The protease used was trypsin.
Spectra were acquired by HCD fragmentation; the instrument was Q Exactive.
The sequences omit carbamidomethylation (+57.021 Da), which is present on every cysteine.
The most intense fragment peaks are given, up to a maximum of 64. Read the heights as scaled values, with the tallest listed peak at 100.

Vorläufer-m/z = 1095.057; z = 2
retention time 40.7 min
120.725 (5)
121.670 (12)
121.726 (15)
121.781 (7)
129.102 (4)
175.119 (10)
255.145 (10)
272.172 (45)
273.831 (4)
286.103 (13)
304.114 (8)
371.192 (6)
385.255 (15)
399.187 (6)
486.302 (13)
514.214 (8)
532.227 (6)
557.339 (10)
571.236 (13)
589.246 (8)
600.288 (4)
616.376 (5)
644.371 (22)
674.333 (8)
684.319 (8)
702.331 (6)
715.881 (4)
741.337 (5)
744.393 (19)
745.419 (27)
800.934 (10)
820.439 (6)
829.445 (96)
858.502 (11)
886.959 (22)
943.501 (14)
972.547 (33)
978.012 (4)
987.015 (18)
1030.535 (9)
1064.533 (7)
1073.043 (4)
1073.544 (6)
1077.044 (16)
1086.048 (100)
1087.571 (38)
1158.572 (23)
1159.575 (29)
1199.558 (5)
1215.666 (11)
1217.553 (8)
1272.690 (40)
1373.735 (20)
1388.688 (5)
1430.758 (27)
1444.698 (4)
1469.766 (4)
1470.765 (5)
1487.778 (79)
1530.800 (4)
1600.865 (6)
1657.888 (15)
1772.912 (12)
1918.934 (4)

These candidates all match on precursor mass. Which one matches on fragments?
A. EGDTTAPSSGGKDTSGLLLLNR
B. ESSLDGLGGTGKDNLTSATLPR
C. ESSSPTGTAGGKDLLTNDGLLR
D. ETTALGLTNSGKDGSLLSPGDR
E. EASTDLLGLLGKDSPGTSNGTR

Candidate B. b and y ions matched: 2 for A, 32 for B, 8 for C, 2 for D and 2 for E.

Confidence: very high
Assignments: 175.12 y1; 272.17 y2; 385.26 y3; 486.30 y4; 557.34 y5; 644.37 y6; 745.42 y7; 858.50 y8; 972.55 y9; 1087.57 y10; 1215.67 y11; 1272.69 y12; 1373.74 y13; 1430.76 y14; 715.88 y14²⁺; 1487.78 y15; 744.39 y15²⁺; 1600.87 y16; 800.93 y16²⁺; 1657.89 y17; 829.45 y17²⁺; 1772.91 y18; 886.96 y18²⁺; 943.50 y19²⁺; 987.02 y20²⁺; 1030.54 y21²⁺; 304.11 b3; 532.23 b5; 589.25 b6; 702.33 b7; 1217.55 b13; 1444.70 b15; 255.15 y2-NH3; 1469.77 y15-H2O; 1470.77 y15-NH3; 820.44 y17-H2O²⁺; 978.01 y20-H2O²⁺; 286.10 b3-H2O; 399.19 b4-H2O; 514.21 b5-H2O; 571.24 b6-H2O; 684.32 b7-H2O; 741.34 b8-H2O; 1199.56 b13-H2O; 674.33 a7; 1086.05 parent-H2O²⁺